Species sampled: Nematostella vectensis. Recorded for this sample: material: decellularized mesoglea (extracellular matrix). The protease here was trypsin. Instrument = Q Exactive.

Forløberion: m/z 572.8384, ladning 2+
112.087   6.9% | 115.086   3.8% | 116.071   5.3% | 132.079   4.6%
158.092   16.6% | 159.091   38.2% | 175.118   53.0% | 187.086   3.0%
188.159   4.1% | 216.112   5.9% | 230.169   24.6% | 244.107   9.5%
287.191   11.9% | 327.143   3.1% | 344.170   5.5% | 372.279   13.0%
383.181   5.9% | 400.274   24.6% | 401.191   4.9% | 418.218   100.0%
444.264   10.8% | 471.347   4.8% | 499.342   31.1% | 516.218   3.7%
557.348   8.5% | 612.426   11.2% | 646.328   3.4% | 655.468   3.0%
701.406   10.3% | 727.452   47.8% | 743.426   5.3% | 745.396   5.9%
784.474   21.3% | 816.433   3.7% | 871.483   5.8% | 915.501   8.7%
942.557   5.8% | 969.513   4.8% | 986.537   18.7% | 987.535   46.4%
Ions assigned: immonium R-NH3 at 112.087, y1-NH3 at 158.092, immonium W at 159.091, y1 at 175.118, int. GW-CO at 216.112, tag ion at 230.169, int. GW at 244.107, b1 at 287.191, y2-NH3 at 344.170, a2 at 372.279, b2 at 400.274, y3-NH3 at 401.191, y3 at 418.218, a3 at 471.347, b3 at 499.342, y4-NH3 at 516.218, b4 at 612.426, y5 at 646.328, b5 at 727.452, y6 at 745.396, b6 at 784.474
Putative peptide: [TMT6plex]-GIVIDGWR - 0.99
Modifications: a TMT 6/10/11-plex tag on the N-terminus; Precursor error: +1.7 ppm; Intensity explained: 73%; Backbone bonds with an ion: 7 of 7; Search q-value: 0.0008; Neutral mass: 1143.662 Da; Order taken from the database: none